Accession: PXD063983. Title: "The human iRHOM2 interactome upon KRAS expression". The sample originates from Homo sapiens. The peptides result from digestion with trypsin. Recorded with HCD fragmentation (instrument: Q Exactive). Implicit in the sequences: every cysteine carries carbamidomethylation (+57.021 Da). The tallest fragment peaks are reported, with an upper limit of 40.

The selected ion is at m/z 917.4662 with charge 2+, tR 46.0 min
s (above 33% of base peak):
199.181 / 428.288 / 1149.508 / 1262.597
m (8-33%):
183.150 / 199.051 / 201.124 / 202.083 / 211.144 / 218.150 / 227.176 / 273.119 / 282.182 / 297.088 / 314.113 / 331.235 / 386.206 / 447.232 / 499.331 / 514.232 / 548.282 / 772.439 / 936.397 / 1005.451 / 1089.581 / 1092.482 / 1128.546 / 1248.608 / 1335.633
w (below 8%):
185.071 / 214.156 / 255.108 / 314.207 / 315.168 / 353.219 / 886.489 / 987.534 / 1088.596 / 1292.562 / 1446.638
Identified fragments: [(199.181, "a2"), (201.124, "y2-NH3"), (218.150, "y2"), (227.176, "b2"), (255.108, "int(SNA-H2O)"), (273.119, "int(SNA)"), (282.182, "int(LAP)"), (314.207, "b3"), (315.168, "int(ISN)"), (331.235, "y3"), (353.219, "int(APLA)"), (386.206, "int(ISNA)"), (428.288, "y4"), (499.331, "y5"), (772.439, "y7"), (886.489, "y8"), (987.534, "y9"), (1088.596, "y10"), (1248.608, "y11"), (1335.633, "y12")]
Peptide matches:
  IISNASCTTNCLAPLAK | very strong
Mods: only the fixed ones
Elemental formula: C76H132N22O26S2
Share of listed intensity explained: 49%
Cleavages seen: 12 of 16
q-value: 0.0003
Protein: Glyceraldehyde-3-phosphate dehydrogenase (GAPDH, P04406)
Protein positions: 146-162
Precursor neutral mass: 1832.918 Da
Order not fixed by the main ion series: N4-A5, C11-L12, A16-K17